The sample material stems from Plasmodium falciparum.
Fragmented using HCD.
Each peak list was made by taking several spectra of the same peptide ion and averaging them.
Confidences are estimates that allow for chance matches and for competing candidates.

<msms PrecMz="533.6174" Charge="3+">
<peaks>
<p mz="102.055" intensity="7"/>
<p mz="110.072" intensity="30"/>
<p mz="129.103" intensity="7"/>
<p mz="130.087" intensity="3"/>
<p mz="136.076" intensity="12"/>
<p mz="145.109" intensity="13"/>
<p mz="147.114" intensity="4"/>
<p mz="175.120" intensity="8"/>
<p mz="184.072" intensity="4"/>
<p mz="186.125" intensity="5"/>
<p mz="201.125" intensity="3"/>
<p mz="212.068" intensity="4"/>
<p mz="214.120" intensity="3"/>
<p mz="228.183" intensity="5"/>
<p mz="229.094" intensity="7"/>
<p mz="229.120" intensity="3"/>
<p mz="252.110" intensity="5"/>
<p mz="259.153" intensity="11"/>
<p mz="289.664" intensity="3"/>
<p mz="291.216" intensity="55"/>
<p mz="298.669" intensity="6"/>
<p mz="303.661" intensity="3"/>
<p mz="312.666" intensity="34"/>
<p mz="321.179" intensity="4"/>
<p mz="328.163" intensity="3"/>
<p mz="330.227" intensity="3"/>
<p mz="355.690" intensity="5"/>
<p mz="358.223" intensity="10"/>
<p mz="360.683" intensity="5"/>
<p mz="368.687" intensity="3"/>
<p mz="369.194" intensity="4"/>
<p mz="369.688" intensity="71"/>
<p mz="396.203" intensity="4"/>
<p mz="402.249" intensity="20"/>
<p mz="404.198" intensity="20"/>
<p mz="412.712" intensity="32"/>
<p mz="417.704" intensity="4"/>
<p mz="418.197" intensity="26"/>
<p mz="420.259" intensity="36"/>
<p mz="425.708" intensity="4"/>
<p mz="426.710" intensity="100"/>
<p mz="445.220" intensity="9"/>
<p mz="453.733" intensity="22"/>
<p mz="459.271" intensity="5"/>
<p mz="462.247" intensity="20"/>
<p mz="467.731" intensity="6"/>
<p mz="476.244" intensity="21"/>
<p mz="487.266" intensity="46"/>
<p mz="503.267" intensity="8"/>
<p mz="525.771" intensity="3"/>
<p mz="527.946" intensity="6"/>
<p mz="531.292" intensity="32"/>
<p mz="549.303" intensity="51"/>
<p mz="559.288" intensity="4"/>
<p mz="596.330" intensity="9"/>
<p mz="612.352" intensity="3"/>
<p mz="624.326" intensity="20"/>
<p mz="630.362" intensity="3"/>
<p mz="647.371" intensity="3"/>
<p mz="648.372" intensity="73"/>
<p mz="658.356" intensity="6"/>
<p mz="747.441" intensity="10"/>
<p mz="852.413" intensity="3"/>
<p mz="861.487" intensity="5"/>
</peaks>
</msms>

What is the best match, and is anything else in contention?
(+144.10)-NVEHNNVVEEK(+144.10) [confident]

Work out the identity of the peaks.
426.71 b6²⁺ | 648.37 y4 | 369.69 b5²⁺ | 291.22 y1 | 549.30 y3 | 487.27 b3 | 420.26 y2 | 312.67 b4²⁺ | 531.29 y3-H2O | 110.07 H immonium | 418.20 b6-NH3²⁺ | 476.24 b7²⁺ | 624.33 b4 | 402.25 y2-H2O | 145.11 whole tag | 259.15 b1 | 747.44 y5 | 358.22 b2 | 596.33 a4 | 229.09 int(NN) | 102.06 E immonium | 527.95 prec-NH3³⁺ | 467.73 b7-NH3²⁺ | 186.13 int(NV-CO) | 459.27 a3 | 360.68 b5-H2O²⁺ | 861.49 y6 | 252.11 int(HN) | 417.70 b6-H2O²⁺ | 852.41 b6 | 201.13 int(VE-CO) | 630.36 y4-H2O | 214.12 int(NV) | 328.16 int(NNV) | 303.66 b4-H2O²⁺ | 330.23 a2 | 229.12 int(VE)

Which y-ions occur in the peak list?
y1, y2, y3, y4, y5 and y6.

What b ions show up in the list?
b1, b2, b3, b4, b5, b6 and b7.

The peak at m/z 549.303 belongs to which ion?
That peak, m/z 549.303, is y3: the last 3 residues (EEK), charge 1+.